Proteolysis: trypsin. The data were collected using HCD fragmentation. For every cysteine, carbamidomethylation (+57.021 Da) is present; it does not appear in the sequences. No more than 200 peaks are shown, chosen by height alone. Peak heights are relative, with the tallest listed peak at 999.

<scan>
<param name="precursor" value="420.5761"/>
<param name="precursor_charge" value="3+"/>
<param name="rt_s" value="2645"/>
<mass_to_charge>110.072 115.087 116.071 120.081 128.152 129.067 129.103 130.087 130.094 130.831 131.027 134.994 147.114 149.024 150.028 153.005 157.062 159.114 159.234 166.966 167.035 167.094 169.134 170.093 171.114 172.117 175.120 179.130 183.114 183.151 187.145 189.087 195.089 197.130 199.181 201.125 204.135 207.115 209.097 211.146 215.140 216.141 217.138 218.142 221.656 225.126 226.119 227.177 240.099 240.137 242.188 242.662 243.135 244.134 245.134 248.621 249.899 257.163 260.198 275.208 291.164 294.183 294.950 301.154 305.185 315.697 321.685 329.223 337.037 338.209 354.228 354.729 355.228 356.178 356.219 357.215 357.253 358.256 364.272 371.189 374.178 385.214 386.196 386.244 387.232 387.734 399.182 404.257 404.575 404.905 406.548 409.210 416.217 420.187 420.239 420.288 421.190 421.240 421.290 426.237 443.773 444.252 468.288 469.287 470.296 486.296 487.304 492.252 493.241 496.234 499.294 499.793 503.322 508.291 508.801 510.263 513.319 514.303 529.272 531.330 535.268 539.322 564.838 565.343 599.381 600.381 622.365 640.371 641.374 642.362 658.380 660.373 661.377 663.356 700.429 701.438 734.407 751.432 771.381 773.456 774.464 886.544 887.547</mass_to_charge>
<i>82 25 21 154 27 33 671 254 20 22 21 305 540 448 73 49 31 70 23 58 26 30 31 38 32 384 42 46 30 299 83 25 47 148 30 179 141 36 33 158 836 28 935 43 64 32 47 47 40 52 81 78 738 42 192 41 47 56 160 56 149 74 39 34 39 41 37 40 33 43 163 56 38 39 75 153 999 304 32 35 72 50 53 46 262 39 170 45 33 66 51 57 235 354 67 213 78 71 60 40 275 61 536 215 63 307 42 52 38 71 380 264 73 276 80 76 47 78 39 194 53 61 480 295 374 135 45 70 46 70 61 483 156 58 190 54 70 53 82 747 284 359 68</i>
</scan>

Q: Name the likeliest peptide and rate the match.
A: MLEILEQQKK (prob. 99%)

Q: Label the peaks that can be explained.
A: 129.103 y1-H2O, 130.087 y1-NH3, 147.114 y1, 217.138 a2, 218.142 a2 iso1, 245.134 b2, 275.208 y2, 321.685 y5-H2O++, 338.209 internal LEI-H2O, 356.219 internal LEI, 374.178 b3, 386.244 y3-NH3, 387.232 y6++, 387.734 y6++ iso1, 443.773 y7++, 499.294 y8-H2O++, 499.793 y8-H2O++ iso1, 508.291 y8++, 513.319 y4-H2O, 514.303 y4-NH3, 531.330 y4, 564.838 y9++, 565.343 y9++ iso1, 642.362 y5-H2O, 660.373 y5, 661.377 y5 iso1, 773.456 y6, 774.464 y6 iso1, 886.544 y7, 887.547 y7 iso1

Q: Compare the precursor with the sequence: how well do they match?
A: The m/z calculates to 420.5724, so the error is +8.7 ppm.

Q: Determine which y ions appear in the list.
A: y1, y2, y4, y5, y6, y7, y8 and y9.